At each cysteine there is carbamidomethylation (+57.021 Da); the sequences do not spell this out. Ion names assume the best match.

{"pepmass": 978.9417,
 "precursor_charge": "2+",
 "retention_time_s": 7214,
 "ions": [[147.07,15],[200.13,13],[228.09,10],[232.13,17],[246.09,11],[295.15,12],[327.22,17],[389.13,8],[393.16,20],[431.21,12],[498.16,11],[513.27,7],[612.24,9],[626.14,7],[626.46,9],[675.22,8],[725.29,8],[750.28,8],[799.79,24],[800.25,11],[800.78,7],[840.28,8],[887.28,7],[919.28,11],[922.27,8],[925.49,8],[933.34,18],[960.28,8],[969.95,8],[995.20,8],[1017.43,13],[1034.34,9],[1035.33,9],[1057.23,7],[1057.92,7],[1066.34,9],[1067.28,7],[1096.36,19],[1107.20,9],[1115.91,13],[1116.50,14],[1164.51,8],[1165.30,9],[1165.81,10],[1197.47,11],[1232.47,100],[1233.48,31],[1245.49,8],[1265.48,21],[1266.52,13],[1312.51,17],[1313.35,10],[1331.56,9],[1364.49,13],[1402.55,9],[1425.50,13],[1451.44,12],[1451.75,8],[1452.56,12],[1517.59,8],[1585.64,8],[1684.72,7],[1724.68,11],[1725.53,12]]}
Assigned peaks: 1035.33 (y8), 1164.51 (y9 +E), 1265.48 (y10 +T), 1364.49 (y11 +V), 1451.44 (y12 +S), 840.28 (y14(2+) +DI), 393.16 (b3 +YND), 922.27 (b8), 1096.36 (b10 +SS), 1017.43 (y8-H2O), 969.95 (precursor-H2O(2+)), 1266.52 (y10+i)
Top candidate: YNDISVTESSWEELER
Conf.: good, 90%
PTMs: none | Elemental formula: C84H125N21O33 | Calculated mass: 1955.8749 Da | Share of listed intensity explained: 19% | Bond coverage: 8 of 15 | Protein match: Ubiquitin carboxyl-terminal hydrolase 28 (Usp28, Q5I043) | Organism: Mus musculus

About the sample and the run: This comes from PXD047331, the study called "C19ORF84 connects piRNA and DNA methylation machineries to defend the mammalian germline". The biological material was derived from Mus musculus. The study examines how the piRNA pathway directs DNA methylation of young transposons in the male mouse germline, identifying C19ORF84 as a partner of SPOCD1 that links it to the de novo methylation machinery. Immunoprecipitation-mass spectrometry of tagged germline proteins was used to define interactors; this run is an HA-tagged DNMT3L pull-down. The enzyme used for digestion was trypsin. The measurements used Orbitrap Fusion Lumos as the mass spectrometer and HCD for fragmentation. Fragment m/z values are accurate only to about 0.5.